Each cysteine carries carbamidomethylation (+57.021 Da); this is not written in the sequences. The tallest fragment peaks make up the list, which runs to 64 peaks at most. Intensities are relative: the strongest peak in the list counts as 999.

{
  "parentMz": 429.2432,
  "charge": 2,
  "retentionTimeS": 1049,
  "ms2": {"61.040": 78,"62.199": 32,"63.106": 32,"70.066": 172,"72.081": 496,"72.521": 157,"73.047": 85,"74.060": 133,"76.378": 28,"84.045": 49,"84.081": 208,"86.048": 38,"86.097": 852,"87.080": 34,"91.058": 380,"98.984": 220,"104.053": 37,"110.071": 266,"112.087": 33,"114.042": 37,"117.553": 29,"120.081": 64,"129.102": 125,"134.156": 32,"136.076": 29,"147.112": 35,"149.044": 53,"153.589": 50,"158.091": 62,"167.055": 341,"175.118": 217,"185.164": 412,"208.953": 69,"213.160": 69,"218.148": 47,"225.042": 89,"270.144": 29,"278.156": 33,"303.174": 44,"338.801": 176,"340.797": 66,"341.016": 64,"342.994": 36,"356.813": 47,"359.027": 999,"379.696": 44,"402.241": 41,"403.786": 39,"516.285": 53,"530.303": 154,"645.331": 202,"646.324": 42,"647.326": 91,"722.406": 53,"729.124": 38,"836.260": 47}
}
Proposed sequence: LVDGAVGAR
Match confidence: high, 98%
Modifications: none; Elemental formula: C36H64N12O12; Calculated mass: 856.4767 Da; Mass error: -5.6 ppm; Backbone bonds with an ion: 5 of 8; Protein match: Dihydrolipoamide acetyltransferase component of pyruvate dehydrogenase complex (aceF, A0A0K2GHK3); Residues: 416-424; Measured neutral mass: 856.472 Da
Fragment ions:
  72.081 immonium V
  86.097 immonium L/I
  112.087 immonium R-NH3
  158.091 y1-NH3
  175.118 y1
  185.164 a2
  213.160 b2
  303.174 y3
  402.241 y4
  530.303 y6
  645.331 y7

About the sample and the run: The biological material was derived from Nitrospira moscoviensis. Conditions of this sample: run type: fraction series; strain: M-1; genome: NZ_CP011801.1; material: cells; medium: NOB mineral salts medium with nitrite; setting: membrane bioreactor, steady state; extract: soluble protein fraction, high pH reversed-phase fractionated; fraction: high pH fraction 8. Protease used: trypsin. Source instrument: Q Exactive.